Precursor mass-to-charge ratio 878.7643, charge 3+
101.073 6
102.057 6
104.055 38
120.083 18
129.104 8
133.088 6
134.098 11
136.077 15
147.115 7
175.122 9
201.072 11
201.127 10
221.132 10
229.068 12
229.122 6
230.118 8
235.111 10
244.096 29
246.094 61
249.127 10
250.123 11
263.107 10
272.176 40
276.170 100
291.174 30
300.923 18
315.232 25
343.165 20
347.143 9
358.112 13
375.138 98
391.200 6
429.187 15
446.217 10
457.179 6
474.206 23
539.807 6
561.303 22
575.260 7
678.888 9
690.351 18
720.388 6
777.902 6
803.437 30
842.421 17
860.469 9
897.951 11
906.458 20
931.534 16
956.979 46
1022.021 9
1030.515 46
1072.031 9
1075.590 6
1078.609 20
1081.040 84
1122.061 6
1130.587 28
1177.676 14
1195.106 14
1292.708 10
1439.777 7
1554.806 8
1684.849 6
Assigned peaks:
| m/z | ion |
|---|---|
| 101.073 | Q immonium |
| 102.057 | E immonium |
| 104.055 | M immonium |
| 120.083 | F immonium |
| 175.122 | y1 |
| 201.127 | int(VT) |
| 221.132 | int(TF-CO) |
| 229.068 | b2-NH3 |
| 229.122 | int(EV) |
| 230.118 | int(TQ) |
| 235.111 | int(DF-CO) |
| 244.096 | int(NE) |
| 246.094 | b2 |
| 249.127 | int(TF) |
| 263.107 | int(DF) |
| 276.170 | y2 |
| 343.165 | int(NEV) |
| 347.143 | a3 |
| 358.112 | b3-NH3 |
| 375.138 | b3 |
| 391.200 | y3 |
| 457.179 | b4-NH3 |
| 474.206 | b4 |
| 539.807 | y9++ |
| 561.303 | y5 |
| 575.260 | b5 |
| 690.351 | y6 |
| 720.388 | y12++ |
| 777.902 | y13++ |
| 803.437 | y7 |
| 842.421 | y14++ |
| 897.951 | y15-NH3++ |
| 906.458 | y15++ |
| 931.534 | y8 |
| 956.979 | y16++ |
| 1030.515 | y17++ |
| 1072.031 | y18-H2O++ |
| 1078.609 | y9 |
| 1081.040 | y18++ |
| 1122.061 | y19-NH3++ |
| 1130.587 | y19++ |
| 1177.676 | y10 |
| 1195.106 | y20++ |
| 1292.708 | y11 |
| 1439.777 | y12 |
| 1554.806 | y13 |
Candidates:
  MNEVTFTQEDFDVFKLEGLDTR: 0.99
Molecular formula: C116H176N28O40S
Calculated monoisotopic mass: 2633.2319 Da
Error: +14.8 ppm
Protein: UPF0637 protein RAK27_16230 (RAK27_16230, A0AAW9K660)
Order taken from the database: M1-N2, G18-L19

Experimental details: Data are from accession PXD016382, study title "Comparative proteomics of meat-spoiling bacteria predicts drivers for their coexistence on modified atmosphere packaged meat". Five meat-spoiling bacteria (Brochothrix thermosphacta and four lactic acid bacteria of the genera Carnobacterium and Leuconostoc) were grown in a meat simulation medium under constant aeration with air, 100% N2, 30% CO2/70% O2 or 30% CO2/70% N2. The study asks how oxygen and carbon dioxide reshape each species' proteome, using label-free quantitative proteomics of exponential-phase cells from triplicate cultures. Sample details: material: bacterial cells; medium: meat simulation medium; time: exponential growth phase. The enzyme used for digestion was trypsin. Peptides were fragmented with HCD and the spectra were recorded on Q Exactive HF-X.